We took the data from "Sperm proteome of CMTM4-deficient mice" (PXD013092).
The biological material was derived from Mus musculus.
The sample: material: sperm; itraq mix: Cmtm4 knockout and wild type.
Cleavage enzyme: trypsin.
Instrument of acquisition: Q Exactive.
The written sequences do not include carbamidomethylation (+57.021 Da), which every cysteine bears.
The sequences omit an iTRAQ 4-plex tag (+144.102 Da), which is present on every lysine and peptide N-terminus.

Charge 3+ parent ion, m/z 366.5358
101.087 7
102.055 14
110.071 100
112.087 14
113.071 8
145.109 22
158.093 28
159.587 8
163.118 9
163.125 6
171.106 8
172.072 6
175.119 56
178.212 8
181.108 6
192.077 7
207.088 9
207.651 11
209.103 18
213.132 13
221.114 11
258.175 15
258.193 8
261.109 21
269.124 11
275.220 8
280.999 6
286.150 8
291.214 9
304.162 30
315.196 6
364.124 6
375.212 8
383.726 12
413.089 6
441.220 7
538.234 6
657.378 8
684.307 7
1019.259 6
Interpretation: IRENHER, probability 0.98
Formula: C42[13C]3H76N17[15N]O14; Monoisotopic mass: 1096.5859 Da; Precursor mass error: -0.3 ppm; Matched intensity: 59%; Cleavages seen: 5 of 6
Peak identities: {"102.055": "E immonium", "110.071": "H immonium", "112.087": "R-17 immonium", "145.109": "cleaved tag", "158.093": "y1-17", "175.119": "y1", "207.651": "b2^2", "221.114": "y3^2", "258.193": "b1", "286.150": "y2-18", "304.162": "y2", "441.220": "y3", "538.234": "y4-17", "657.378": "b4", "684.307": "y5"}